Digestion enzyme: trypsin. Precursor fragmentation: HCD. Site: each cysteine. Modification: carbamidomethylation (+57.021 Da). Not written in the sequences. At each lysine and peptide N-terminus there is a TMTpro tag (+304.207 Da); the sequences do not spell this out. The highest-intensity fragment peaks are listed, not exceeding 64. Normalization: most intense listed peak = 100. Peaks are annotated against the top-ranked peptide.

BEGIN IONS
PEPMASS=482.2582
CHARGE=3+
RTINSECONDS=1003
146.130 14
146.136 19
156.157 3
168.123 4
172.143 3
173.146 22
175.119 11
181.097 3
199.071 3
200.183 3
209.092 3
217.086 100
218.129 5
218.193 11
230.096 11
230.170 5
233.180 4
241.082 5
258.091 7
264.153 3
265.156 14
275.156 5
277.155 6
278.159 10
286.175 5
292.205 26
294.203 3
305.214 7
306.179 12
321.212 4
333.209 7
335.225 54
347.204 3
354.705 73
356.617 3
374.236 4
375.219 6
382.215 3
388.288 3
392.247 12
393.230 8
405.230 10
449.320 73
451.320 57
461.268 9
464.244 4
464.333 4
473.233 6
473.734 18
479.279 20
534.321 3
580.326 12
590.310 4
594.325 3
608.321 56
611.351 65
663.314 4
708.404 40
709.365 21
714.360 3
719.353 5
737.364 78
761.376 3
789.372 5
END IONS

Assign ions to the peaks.
451.320 y(1) +K; 611.351 y(2) +C; 306.179 y(2)²⁺; 708.404 y(3) +P; 354.705 y(3)²⁺; 392.247 b(1) +S; 479.279 b(2) +S; 608.321 b(3) +E; 737.364 b(4) +E; 594.325 y(2)-NH3; 461.268 b(2)-H2O; 590.310 b(3)-H2O; 719.353 b(4)-H2O; 580.326 a(3); 709.365 a(4); 230.096 int PC-CO; 258.091 int PC; 305.214 cleaved tag

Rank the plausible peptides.
SSEEPCK
Assignment confidence: 0.95

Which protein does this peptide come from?
Membrane protein MLC1 (Mlc1, Q8VHK5), residues 172 to 178.

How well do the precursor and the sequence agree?
Computed m/z 482.2581, giving +0.2 ppm error.

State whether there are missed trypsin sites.
Zero.

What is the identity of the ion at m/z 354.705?
The ion observed at m/z 354.705 is y(3)²⁺. It represents the last 3 residues (PCK), charge 2+.